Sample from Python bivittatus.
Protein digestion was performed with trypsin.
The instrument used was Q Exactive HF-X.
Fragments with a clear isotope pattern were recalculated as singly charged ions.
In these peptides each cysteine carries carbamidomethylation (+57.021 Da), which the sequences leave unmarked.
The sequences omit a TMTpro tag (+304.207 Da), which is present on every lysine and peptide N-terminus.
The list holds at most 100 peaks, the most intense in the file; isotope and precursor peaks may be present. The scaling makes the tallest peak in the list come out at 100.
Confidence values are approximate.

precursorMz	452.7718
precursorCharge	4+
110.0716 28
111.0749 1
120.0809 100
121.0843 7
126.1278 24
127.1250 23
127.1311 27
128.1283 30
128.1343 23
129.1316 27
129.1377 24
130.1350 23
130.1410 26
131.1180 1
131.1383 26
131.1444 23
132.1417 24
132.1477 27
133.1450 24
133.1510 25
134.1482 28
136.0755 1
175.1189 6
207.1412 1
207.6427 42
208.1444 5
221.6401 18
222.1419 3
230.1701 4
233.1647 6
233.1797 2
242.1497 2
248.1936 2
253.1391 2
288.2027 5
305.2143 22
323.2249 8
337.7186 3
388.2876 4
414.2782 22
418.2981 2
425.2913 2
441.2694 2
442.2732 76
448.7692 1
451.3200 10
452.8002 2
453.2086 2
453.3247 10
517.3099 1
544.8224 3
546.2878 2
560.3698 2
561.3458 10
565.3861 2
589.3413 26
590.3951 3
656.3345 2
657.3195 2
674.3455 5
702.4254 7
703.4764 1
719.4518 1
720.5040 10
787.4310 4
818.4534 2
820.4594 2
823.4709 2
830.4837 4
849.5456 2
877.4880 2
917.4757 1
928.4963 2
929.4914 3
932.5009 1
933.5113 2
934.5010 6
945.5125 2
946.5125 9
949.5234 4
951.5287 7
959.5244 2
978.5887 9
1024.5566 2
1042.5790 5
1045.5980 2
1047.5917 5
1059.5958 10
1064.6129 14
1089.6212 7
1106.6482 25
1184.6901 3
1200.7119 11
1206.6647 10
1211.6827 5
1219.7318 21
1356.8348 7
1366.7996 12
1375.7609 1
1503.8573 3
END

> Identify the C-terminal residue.
Lysine, i.e. K.

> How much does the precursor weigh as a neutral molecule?
From (m/z − 1.00728) × 4 we get 1807.058 Da.

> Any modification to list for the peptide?
Modifications to report: none.

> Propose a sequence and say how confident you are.
HFLQEELRK - 0.99

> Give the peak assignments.
imm F 120.0809, b1 442.2732, reporter 128.1283, imm H 110.0716, reporter 134.1482, reporter 129.1316, reporter 132.1477, reporter 127.1311, b2 589.3413, reporter 130.1410, reporter 131.1383, reporter 133.1510, y6 1106.6482, reporter 129.1377, reporter 126.1278, reporter 133.1450, reporter 132.1417, reporter 131.1444, reporter 130.1350, reporter 128.1343, reporter 127.1250, a1 414.2782, whole tag 305.2143, y7 1219.7318, b1^2 221.6401, y8 1366.7996, a2 561.3458, y3 720.5040, y5 978.5887, imm F M+1 121.0843, b3 702.4254, y6-NH3 1089.6212, b4 830.4837, b1^2 M+1 222.1419, y6-H2O^2 544.8224, y2-NH3 590.3951, b5 959.5244, y4 849.5456, int. LQ 242.1497, y3-NH3 703.4764, imm H M+1 111.0749

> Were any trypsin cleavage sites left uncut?
1, on the C-terminal side of R8.

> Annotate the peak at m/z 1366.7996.
That's y8 at m/z 1366.7996, in other words the last 8 residues (FLQEELRK), charge 1+.

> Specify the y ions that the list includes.
y3, y4, y5, y6, y7 and y8.

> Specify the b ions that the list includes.
b1, b2, b3, b4 and b5.